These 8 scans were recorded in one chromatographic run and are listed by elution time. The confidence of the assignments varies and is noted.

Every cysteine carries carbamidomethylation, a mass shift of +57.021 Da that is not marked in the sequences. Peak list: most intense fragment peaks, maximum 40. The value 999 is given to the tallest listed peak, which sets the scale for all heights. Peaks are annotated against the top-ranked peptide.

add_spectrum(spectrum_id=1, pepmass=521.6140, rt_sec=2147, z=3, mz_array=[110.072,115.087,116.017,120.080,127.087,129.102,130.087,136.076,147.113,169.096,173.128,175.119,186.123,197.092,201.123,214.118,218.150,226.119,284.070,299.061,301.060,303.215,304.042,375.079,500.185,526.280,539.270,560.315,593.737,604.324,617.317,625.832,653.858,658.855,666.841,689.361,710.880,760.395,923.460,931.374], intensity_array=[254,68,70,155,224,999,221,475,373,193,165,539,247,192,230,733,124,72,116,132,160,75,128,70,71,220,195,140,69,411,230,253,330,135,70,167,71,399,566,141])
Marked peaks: a1 (115.087), imm. Y (136.076), y1 (175.119), y8^2 (526.280), y4 (560.315), y10^2 (604.324), y11^2 (653.858), y5 (689.361), y12^2 (710.880), y6 (760.395), y7 (923.460)
Top candidate: (+43.01)-VNVGVKYAEKQER
Chance of being right: 0.99
Modified residues: carbamylation on the N-terminus; Calculated mass: 1561.8213 Da; Species: Homo sapiens

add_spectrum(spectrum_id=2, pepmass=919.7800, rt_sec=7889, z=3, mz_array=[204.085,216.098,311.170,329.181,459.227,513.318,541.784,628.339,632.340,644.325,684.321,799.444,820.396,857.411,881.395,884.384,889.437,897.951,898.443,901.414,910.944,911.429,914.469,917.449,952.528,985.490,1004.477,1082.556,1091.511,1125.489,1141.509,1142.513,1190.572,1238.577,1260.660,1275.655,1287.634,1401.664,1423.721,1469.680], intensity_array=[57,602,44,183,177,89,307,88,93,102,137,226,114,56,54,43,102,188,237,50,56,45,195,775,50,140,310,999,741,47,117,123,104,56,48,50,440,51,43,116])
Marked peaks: b2 (216.098), b3-H2O (311.170), b3 (329.181), y8^2 (459.227), y5 (632.340), y12^2 (644.325), internal-PTLEQD (684.321), y7 (820.396), y8 (917.449), y9 (1004.477), y10 (1091.511), y11 (1190.572), y12 (1287.634), y13 (1401.664), b14 (1469.680)
Top candidate: SQLPTLEQDGGTQNPVSSPGMSQELR via the M+1 peak
Chance of being right: 0.90
Modified residues: none; Calculated mass: 2755.3083 Da; Species: Homo sapiens

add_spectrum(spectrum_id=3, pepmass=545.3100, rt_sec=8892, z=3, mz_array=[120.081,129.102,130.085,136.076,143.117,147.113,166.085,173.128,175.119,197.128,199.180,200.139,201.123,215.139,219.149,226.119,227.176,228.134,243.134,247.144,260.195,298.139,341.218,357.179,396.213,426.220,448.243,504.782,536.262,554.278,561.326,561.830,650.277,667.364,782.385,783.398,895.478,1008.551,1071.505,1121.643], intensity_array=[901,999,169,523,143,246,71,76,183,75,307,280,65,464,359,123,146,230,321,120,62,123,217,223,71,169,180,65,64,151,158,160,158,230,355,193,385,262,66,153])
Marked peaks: a1 (129.102), y1 (175.119), internal-NLL (341.218), internal-ENL (357.179), y3 (426.220), y7^2 (448.243), y8^2 (504.782), y4 (554.278), y9^2 (561.326), y9^2 M+1 (561.830), y5 (667.364), y6 (782.385), y7 (895.478), y8 (1008.551), y9 (1121.643)
Top candidate: (+43.01)-LENLLLLDLQHNR
Chance of being right: 0.90
Modified residues: carbamylation on the N-terminus; Calculated mass: 1632.8948 Da; Species: Homo sapiens

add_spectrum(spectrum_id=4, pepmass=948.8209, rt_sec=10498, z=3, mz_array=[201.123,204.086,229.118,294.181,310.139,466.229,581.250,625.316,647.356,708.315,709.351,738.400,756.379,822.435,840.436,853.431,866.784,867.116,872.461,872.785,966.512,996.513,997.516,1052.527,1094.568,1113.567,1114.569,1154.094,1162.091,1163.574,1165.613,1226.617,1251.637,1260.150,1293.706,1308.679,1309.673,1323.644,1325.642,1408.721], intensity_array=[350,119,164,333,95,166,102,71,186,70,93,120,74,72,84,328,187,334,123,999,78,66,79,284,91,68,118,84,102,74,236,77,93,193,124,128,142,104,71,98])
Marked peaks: a2 (201.123), b2 (229.118), y2 (294.181), internal-PPD (310.139), y4 (466.229), y5 (581.250), internal-PPDTTL (625.316), y11^2 (647.356), y6 (709.351), y7 (822.435), b15^2 (840.436), b8 (853.431), y23^3 (872.785), b9 (966.512), y17^2 (996.513), y9 (1052.527), y19-H2O^2 (1094.568), y20^2 (1154.094), y10 (1165.613), y22-NH3^2 (1251.637), y22^2 (1260.150), y11 (1293.706), y23^2 (1308.679), y12 (1408.721)
Top candidate: DLPPDTTLLDLQNN(+0.98)KITEIKDGDFK
Chance of being right: 0.70
Other contenders: DLPPDTTLLDLQ(+0.98)NNKITEIKDGDFK - 0.15; DLPPDTTLLDLQN(+0.98)NKITEIKDGDFK - 0.15
The site of the modification is ambiguous.
Species: Homo sapiens

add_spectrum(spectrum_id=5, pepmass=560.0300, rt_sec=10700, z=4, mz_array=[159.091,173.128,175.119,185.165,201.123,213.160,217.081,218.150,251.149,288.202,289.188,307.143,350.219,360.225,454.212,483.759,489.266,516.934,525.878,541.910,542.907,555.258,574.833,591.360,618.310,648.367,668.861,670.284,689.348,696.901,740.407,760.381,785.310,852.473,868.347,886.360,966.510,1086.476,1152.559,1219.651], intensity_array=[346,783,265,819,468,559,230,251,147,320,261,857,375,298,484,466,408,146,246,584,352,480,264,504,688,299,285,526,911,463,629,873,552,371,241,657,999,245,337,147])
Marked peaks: internal-SI-CO (173.128), a2 (185.165), internal-SI (201.123), b2 (213.160), internal-TD (217.081), internal-IH (251.149), y2 (307.143), b3 (350.219), y3 (454.212), b8^2 (483.759), y4 (555.258), b5 (591.360), y5 (670.284), y6 (785.310), b7 (852.473), y7-H2O (868.347), y7 (886.360), b8 (966.510), y9 (1086.476), b11-H2O (1219.651)
Top candidate: VIHLQFNNIASITDDTFCK via the M+1 peak
Chance of being right: 0.90
Modified residues: only the fixed ones; Calculated mass: 2235.0994 Da; Species: Homo sapiens

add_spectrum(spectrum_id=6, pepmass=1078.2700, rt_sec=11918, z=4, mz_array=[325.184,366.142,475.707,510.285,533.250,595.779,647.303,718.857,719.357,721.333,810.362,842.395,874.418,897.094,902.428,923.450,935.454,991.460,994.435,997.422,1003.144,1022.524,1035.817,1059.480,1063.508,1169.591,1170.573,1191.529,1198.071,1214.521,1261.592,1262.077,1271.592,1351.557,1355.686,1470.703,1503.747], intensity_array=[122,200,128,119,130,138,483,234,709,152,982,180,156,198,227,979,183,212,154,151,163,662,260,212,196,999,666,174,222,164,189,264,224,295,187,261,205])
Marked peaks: b3-H2O (325.184), y4 (533.250), y5 (647.303), y6 (810.362), y7 (923.450), b17-NH3^2 (991.460), y8 (1022.524), y9 (1169.591), b21-NH3^2 (1198.071), b22-H2O^2 (1261.592), b22-NH3^2 (1262.077), y11 (1355.686), y12 (1470.703)
Top candidate: QTITFQECVHDDSRPALPSTQQLSVDSVFVLYNQEEK via the M+1 peak
Chance of being right: 0.15
Other contenders: QTITFQ(+0.98)ECVHDDSRPALPSTQQLSVDSVFVLYNQEEK - 0.10; QTITFQECVHDDSRPALPSTQQ(+0.98)LSVDSVFVLYNQEEK - 0.10; QTITFQECVHDDSRPALPSTQ(+0.98)QLSVDSVFVLYNQEEK - 0.10

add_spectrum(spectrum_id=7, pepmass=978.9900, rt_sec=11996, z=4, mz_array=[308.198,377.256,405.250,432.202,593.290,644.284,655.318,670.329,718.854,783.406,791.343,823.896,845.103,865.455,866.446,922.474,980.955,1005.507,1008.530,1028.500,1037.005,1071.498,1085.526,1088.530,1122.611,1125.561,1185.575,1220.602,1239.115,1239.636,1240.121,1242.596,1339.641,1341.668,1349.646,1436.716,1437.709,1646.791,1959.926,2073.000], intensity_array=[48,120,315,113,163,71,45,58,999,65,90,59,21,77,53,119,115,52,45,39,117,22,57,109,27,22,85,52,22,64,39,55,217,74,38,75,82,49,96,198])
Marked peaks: internal-LPP (308.198), internal-LPPP (405.250), y3 (432.202), y10^2 (593.290), y5 (644.284), y12^2 (670.329), y13^2 (718.854), b7 (783.406), y6 (791.343), b15^2 (823.896), b9 (1008.530), b19-NH3^2 (1028.500), b19^2 (1037.005), y9-NH3 (1071.498), b20^2 (1085.526), y9 (1088.530), b21-NH3^2 (1125.561), y10 (1185.575), b11 (1220.602), b23^2 (1239.115), y11 (1242.596), y12 (1339.641), b12 (1349.646), y13 (1436.716), y13 M+1 (1437.709), b15 (1646.791), b18 (1959.926), b19 (2073.000)
Top candidate: PRPTPSFPQPDEPAEPTDLPPPLPPGPPSIFPDCPR
Chance of being right: 0.90
Modified residues: only the fixed ones; Calculated mass: 3911.9193 Da; Species: Homo sapiens

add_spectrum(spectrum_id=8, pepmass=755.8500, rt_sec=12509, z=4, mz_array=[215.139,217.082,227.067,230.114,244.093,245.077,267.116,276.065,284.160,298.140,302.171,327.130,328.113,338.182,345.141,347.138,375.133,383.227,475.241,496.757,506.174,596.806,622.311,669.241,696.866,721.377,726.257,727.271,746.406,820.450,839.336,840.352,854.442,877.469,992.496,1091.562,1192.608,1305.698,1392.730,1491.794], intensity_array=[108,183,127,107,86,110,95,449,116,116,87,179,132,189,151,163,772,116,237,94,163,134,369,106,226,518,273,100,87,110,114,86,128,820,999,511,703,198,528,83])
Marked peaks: internal-LT (215.139), internal-DT (217.082), internal-ED-H2O (227.067), internal-TQ (230.114), internal-QD (244.093), internal-ED (245.077), b2 (276.065), internal-SLT-H2O (284.160), internal-SLT (302.171), internal-DTQ-H2O (327.130), y2 (338.182), internal-DTQ (345.141), a3 (347.138), b3 (375.133), y3 (475.241), y8^2 (496.757), b4 (506.174), y10^2 (596.806), y4 (622.311), b5 (669.241), y12^2 (696.866), y5 (721.377), b6 (726.257), y13^2 (746.406), y6 (820.450), b7 (839.336), y15^2 (854.442), y7 (877.469), y8 (992.496), y9 (1091.562), y10 (1192.608), y11 (1305.698), y12 (1392.730), y13 (1491.794)
Top candidate: CDVMYGIEDTQDTVSLTVDGVVFHYR via the M+1 peak
Chance of being right: 0.85
Modified residues: only the fixed ones; Calculated mass: 3018.3739 Da; Species: Homo sapiens

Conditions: The sample under study is from Homo sapiens. Recorded for this sample: material: saphenous vein tissue; clinical group: normal saphenous vein; extract: 4 M guanidine hydrochloride extract. Protease used: trypsin. Precursors were fragmented using HCD.